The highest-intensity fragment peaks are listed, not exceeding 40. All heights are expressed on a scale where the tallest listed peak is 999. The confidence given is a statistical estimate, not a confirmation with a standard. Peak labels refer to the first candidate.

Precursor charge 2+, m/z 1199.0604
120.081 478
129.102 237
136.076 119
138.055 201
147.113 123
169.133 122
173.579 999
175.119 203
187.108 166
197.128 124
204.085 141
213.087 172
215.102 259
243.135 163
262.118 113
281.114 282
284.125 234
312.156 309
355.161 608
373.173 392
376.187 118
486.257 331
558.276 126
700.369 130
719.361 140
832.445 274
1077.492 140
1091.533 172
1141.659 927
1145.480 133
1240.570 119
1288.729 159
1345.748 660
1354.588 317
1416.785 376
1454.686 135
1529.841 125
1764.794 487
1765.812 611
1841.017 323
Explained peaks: 147.113 (y(1) +K), 832.445 (y(7)), 1091.533 (y(9) +MQ), 1354.588 (y(11) +NC[Methylthio]), 1764.794 (y(15)), 215.102 (b(2) +DV), 373.173 (b(4) +SA), 486.257 (b(5) +L), 129.102 (y(1)-H2O), 284.125 (b(3)-H2O), 355.161 (b(4)-H2O), 187.108 (a(2)), 312.156 (internal PDV), 120.081 (imm F), 1765.812 (y(15) 13C)
ID: DVSALFPDVVNC[Methylthio]MQTDNLELK, probability 0.90
Elemental formula: C102H165N25O35S3 | Mass error: +0.0 ppm | Explained intensity: 44% | Backbone bonds with an ion: 8 of 20 | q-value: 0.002 | Protein match: AP-1 complex subunit beta-1 (Ap1b1, O35643) | Precursor neutral mass: 2396.106 Da
Likely co-fragmented peptide: DVLETPVDLAGFPVLLSDTAGLR, charge 2, m/z 1199.65; its peaks: 175.119 (y(1)), 558.276 (b(5)), 1141.659 (y(11)), 1288.729 (y(12)), 1345.748 (y(13)), 1416.785 (y(14)), 1841.017 (y(18))

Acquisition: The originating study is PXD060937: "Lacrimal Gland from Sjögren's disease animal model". The sample was prepared from Mus musculus. Conditions of this sample: material: lacrimal gland; strain: BALB/c; health: healthy control; time: 38 weeks of age; extract: urea lysate, S-Trap tryptic digest. Digestion: trypsin. Recorded with HCD fragmentation (instrument: Orbitrap Fusion ETD).